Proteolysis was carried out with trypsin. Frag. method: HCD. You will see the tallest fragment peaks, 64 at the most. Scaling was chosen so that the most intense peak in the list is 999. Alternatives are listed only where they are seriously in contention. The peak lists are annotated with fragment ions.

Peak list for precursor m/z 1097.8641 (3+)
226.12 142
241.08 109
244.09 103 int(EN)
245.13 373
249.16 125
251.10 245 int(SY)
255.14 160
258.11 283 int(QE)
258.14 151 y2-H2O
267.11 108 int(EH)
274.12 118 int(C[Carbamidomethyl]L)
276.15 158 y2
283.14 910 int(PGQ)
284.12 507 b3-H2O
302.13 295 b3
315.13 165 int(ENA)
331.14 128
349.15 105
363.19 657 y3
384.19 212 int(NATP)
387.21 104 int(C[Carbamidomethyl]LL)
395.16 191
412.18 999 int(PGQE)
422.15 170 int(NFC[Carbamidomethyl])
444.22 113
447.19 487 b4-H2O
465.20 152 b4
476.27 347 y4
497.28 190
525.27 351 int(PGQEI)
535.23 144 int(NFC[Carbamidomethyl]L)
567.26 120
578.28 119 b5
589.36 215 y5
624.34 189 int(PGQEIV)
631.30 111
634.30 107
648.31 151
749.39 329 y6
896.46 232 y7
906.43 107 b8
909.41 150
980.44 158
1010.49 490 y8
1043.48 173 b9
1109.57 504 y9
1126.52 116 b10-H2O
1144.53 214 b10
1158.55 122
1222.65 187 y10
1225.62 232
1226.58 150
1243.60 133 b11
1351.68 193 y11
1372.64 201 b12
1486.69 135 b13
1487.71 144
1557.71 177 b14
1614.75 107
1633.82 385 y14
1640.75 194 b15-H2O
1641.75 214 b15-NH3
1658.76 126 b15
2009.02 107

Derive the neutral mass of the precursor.
Multiplying (m/z − 1.00728) by 3 gives a neutral mass of 3290.570 Da.

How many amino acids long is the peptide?
29 residues in total.

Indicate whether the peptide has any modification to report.
Yes, carbamidomethylation on C24.

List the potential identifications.
1) DVSYIAQEHTVENATPGQEIVNFC[Carbamidomethyl]LLSEK - very strong, 99%

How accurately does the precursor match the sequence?
The theoretical m/z is 1097.8661, which gives an error of -1.8 ppm.

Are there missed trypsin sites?
Missed cleavages: none.

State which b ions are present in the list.
b3, b4, b5, b8, b9, b10, b11, b12, b13, b14 and b15.